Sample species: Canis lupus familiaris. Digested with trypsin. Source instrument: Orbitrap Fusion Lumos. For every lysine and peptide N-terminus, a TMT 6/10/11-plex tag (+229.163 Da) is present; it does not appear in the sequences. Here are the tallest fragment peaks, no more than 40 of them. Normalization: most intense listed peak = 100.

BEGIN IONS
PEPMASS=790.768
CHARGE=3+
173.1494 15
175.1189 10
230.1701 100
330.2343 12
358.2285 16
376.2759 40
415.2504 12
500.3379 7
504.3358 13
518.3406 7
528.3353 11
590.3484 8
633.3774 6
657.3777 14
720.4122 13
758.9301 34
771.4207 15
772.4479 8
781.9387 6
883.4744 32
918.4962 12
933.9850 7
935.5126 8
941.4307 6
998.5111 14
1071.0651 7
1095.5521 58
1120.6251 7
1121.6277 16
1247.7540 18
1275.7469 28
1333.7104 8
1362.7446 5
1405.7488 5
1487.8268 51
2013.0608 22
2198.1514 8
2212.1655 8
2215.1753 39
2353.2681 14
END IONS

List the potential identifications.
  QGLENFKPDYSEQK (99%)

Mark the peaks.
[(230.17, "cleaved tag"), (1095.55, "y(7)"), (1487.83, "b(9)"), (376.28, "y(1)"), (883.47, "y(5)"), (1275.75, "b(7)"), (2013.06, "y(13)"), (1247.75, "a(7)"), (358.23, "b(1)"), (771.42, "b(5)"), (657.38, "b(4)"), (720.41, "y(4)"), (504.34, "y(2)"), (330.23, "a(1)"), (918.50, "b(6)"), (415.25, "b(2)"), (528.34, "b(3)"), (933.99, "b(12)^2+"), (500.34, "a(3)"), (633.38, "y(3)")]

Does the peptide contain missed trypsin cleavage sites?
It has none.

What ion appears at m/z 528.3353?
m/z 528.3353 is labelled b(3), which refers to the first 3 residues (QGL), charge 1+.